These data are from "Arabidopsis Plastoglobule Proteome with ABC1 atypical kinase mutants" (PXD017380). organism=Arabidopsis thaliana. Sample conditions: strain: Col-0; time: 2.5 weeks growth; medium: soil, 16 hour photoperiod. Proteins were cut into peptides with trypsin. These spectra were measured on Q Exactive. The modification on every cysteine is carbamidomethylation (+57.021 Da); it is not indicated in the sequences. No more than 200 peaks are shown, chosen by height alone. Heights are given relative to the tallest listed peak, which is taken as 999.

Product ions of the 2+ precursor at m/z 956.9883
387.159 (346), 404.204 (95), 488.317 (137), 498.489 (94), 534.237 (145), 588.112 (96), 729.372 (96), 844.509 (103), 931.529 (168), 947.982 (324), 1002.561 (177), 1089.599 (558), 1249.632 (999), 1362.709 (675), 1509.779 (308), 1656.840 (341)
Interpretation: QQFFLCSASLQDIISR (0.99)
Matched intensity: 92%
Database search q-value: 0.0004
Assignments:
* 1249.632 = y11
* 1362.709 = y12
* 1089.599 = y10
* 387.159 = b3-NH3
* 1656.840 = y14
* 947.982 = prec-H2O^2
* 1509.779 = y13
* 1002.561 = y9
* 931.529 = y8
* 534.237 = b4-NH3
* 488.317 = y4
* 844.509 = y7